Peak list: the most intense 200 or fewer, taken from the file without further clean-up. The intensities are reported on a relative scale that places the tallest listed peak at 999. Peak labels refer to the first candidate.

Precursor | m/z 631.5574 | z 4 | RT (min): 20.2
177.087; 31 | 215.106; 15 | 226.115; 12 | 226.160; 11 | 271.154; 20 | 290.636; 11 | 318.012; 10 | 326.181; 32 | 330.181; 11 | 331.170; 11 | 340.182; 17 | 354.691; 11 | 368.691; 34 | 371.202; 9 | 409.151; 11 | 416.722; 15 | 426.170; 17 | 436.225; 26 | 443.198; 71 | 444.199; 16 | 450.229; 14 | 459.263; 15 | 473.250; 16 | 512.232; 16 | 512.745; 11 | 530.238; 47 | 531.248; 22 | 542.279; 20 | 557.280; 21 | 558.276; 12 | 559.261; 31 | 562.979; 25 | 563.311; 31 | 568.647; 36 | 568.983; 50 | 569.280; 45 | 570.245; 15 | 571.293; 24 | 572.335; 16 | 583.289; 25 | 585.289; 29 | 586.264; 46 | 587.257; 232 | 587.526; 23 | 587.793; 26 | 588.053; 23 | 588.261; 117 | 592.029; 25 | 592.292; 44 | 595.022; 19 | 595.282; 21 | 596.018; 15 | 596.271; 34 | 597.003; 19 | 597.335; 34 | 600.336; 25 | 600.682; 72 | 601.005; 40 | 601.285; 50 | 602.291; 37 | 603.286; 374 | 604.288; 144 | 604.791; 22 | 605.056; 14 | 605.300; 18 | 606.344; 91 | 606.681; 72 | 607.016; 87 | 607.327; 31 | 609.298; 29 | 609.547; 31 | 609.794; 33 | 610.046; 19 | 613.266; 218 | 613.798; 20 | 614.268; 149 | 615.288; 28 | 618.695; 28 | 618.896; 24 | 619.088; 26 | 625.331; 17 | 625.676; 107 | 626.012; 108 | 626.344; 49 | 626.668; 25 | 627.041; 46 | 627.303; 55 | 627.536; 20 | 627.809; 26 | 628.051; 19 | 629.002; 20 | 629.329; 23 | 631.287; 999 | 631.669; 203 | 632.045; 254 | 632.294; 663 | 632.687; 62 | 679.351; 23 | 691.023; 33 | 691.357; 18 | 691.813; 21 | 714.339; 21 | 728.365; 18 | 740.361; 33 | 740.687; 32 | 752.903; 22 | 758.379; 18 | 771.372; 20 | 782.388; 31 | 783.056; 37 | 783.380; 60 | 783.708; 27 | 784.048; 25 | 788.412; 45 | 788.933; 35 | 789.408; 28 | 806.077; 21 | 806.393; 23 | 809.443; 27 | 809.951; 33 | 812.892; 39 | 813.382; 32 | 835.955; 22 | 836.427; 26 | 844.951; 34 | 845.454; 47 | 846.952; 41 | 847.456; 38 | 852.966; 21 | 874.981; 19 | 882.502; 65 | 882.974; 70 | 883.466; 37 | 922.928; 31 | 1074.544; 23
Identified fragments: y(2) +SA 177.087, y(12)++ 691.813, y(15)++ +GGK 812.892, y(17)++ +GY 922.928, b(6) 542.279, b(7) +H 679.351, b(7)++ 340.182, b(8)++ +G 368.691, b(9)++ +Y 450.229, b(12)++ +GGK 571.293, b(21)+++ 740.361, b(22)+++ +K 783.056, y(11)-H2O++ 609.298, y(11)-NH3++ 609.794, b(7)-H2O++ 331.170, b(15)-NH3++ 714.339, parent-H2O++++ 627.041, parent-NH3++++ 627.303, b(21)+++ 13C 740.687, b(22)+++ 13C 783.380, b(22)+++ 13C2 783.708, b(22)+++ 13C3 784.048, y(15)++ 13C 813.382
Shortlist: {"TGPKASHGYGGKFGVEQDRMDKSA": "90%"}
Modified residues: none
Elemental formula: C107H167N33O36S
Mass error: +1.3 ppm
Explained intensity: 10%
Bond coverage: 7 of 23
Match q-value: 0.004
Observed mass: 2522.200 Da
Order not shown by the fragments: T1-S6, G10-K12, F13-D21, S23-A24

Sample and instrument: The sample was sourced from Homo sapiens. The sample: material: blood serum; clinical group: healthy; extract: endogenous peptides (below 10 kDa ultrafiltrate, C18 desalted). The peptides were not produced by a protease digestion step. MS instrument: Q Exactive HF.